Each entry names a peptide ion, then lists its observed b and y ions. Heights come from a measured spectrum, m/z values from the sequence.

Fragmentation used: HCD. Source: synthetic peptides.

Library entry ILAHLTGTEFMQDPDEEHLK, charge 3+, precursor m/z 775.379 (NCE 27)
147.113 54 y_1
227.175 71 b_2
260.197 61 y_2
397.256 77 y_3
434.214 594 y_7++
435.271 63 b_4
468.761 115 b_9++
491.727 111 y_8++
526.298 62 y_4
542.295 154 b_10++
548.355 114 b_5
555.757 66 y_9++
607.816 40 b_11++
621.277 84 y_10++
649.403 83 b_6
655.341 100 y_5
671.845 19 b_12++
694.811 44 y_11++
706.425 22 b_7
729.358 40 b_13++
770.368 108 y_6
807.472 84 b_8
838.367 14 y_14++
867.421 999 y_7
888.891 23 y_15++
936.515 516 b_9
945.433 48 y_16++
964.441 54 b_17++
982.448 491 y_8
1013.962 32 y_17++
1032.970 32 b_18++
1049.481 51 y_18++
1083.583 572 b_10
1089.512 21 b_19++
1110.506 249 y_9
1214.624 199 b_11
1241.547 101 y_10
1342.682 33 b_12
1388.615 33 y_11
1457.709 123 b_13

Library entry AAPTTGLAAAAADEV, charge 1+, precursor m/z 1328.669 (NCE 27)
143.081 12 b_2
341.182 16 b_4
433.193 15 y_4
499.251 81 b_6
504.230 51 y_5
575.267 55 y_6
612.335 695 b_7
646.304 52 y_7
683.372 879 b_8
717.341 88 y_8
754.409 999 b_9
825.446 870 b_10
830.425 17 y_9
887.447 37 y_10
896.484 537 b_11
967.521 218 b_12
988.495 32 y_11
1082.548 101 b_13
1186.595 411 y_13
1211.590 104 b_14

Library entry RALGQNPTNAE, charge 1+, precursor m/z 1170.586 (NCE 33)
228.146 105 b_2
333.140 99 y_3
341.230 114 b_3
398.251 226 b_4
526.310 387 b_5
531.241 685 y_5
640.353 999 b_6
645.284 164 y_6
737.405 63 b_7
838.453 225 b_8
952.496 393 b_9
1014.485 85 y_10
1023.533 426 b_10

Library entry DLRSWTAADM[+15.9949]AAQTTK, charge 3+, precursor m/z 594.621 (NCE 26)
147.113 575 y_1
229.118 47 b_2
248.160 102 y_2
310.174 64 y_6++
349.208 201 y_3
380.193 106 b_6++
383.692 266 y_7++
385.219 49 b_3
415.711 165 b_7++
441.205 376 y_8++
451.230 170 b_8++
472.251 62 b_4
476.724 272 y_9++
508.743 244 b_9++
512.242 110 y_10++
548.304 812 y_5
582.261 209 b_10++
617.780 115 b_11++
619.341 999 y_6
658.331 202 b_5
759.378 519 b_6
766.376 380 y_7
777.372 64 y_14++
830.416 832 b_7
881.403 555 y_8
901.453 484 b_8
952.440 325 y_9
1016.480 309 b_9
1023.478 84 y_10

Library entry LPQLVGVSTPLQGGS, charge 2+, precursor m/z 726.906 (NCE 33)
106.050 116 y_1
163.071 102 y_2
211.144 265 b_2
220.093 51 y_3
339.203 999 b_3
348.151 269 y_4
452.287 290 b_4
461.235 31 y_5
551.355 317 b_5
558.288 501 y_6
608.377 192 b_6
659.336 52 y_7
707.445 331 b_7
794.477 48 b_8
895.525 136 b_9
902.458 24 y_10
992.578 42 b_10
1105.662 92 b_11
1233.720 13 b_12

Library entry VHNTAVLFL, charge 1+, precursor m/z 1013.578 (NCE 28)
237.135 242 b_2
351.178 209 b_3
452.225 149 b_4
523.262 589 b_5
622.331 999 b_6
735.415 827 b_7
882.483 385 b_8

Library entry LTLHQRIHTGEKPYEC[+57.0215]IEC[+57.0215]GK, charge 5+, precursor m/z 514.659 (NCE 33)
147.113 646 y_1
204.134 491 y_2
215.139 513 b_2
364.165 999 y_3
472.269 171 b_12+++
493.208 966 y_4
601.988 161 b_15+++
606.292 645 y_5
655.332 173 b_16+++
702.335 379 y_17+++
748.021 460 y_18+++
766.322 420 y_6
895.365 144 y_7
1155.481 116 y_9

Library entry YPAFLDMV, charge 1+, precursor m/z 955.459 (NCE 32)
261.123 492 b_2
332.160 999 b_3
479.229 317 b_4
707.340 364 b_6
792.396 282 y_7

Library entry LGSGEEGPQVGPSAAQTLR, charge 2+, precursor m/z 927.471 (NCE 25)
175.119 58 y_1
288.203 24 y_2
389.251 60 y_3
444.209 61 b_5
517.309 55 y_4
573.251 102 b_6
588.346 83 y_5
612.838 46 y_12++
630.273 63 b_7
641.349 21 y_13++
659.383 37 y_6
705.870 30 y_14++
798.902 31 y_16++
842.418 48 y_17++
843.468 233 y_8
855.384 75 b_9
870.929 23 y_18++
900.490 999 y_9
954.453 326 b_10
999.558 152 y_10
1011.474 74 b_11
1127.617 24 y_11
1224.670 193 y_12
1281.691 235 y_13
1337.633 20 b_15
1410.734 63 y_14